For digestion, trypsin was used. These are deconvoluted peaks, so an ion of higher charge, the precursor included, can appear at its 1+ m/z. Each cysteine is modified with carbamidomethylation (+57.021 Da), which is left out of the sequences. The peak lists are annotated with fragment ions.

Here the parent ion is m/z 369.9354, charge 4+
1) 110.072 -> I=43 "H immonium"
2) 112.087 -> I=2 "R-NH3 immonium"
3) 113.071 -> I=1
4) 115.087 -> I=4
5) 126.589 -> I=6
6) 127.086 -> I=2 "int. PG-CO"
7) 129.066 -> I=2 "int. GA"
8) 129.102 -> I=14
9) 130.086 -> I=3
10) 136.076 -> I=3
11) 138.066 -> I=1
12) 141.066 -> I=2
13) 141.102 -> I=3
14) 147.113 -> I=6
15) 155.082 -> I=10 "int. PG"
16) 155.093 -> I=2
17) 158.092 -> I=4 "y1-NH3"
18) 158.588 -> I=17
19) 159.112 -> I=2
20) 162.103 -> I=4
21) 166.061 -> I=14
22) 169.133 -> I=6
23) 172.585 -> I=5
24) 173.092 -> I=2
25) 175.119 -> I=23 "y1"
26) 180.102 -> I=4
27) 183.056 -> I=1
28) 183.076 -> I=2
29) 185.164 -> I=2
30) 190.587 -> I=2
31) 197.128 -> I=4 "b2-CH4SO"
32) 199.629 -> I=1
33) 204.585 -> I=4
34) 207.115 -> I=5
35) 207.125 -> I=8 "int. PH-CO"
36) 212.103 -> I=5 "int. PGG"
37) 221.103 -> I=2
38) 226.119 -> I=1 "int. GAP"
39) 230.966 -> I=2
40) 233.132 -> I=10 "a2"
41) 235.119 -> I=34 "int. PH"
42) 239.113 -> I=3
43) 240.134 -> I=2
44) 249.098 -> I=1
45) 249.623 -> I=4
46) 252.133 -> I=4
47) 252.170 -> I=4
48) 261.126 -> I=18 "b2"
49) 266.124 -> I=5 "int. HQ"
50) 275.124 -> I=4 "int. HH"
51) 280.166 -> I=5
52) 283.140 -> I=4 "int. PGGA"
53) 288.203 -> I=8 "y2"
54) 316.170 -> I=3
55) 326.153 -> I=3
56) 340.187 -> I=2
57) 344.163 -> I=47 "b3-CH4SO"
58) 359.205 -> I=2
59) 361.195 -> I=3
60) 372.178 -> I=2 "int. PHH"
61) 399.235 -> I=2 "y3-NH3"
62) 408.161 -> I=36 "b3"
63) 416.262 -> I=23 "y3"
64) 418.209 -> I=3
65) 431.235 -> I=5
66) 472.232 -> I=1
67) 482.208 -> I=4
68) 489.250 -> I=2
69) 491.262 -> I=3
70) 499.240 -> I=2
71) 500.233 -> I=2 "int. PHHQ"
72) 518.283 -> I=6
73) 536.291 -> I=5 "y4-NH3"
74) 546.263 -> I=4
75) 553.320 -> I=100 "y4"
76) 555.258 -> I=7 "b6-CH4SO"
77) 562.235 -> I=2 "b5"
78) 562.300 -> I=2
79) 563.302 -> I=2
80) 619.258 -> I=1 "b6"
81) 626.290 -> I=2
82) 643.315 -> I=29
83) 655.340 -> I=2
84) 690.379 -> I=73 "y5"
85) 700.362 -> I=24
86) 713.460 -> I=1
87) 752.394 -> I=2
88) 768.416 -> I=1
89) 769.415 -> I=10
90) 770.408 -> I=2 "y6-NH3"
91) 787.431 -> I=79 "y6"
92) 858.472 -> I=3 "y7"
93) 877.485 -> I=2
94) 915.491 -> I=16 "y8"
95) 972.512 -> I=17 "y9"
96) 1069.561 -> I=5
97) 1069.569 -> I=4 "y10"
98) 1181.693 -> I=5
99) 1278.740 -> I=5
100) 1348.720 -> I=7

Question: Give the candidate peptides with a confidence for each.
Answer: M[Oxidation]IM[Oxidation]PGGAPHHQLR, 99%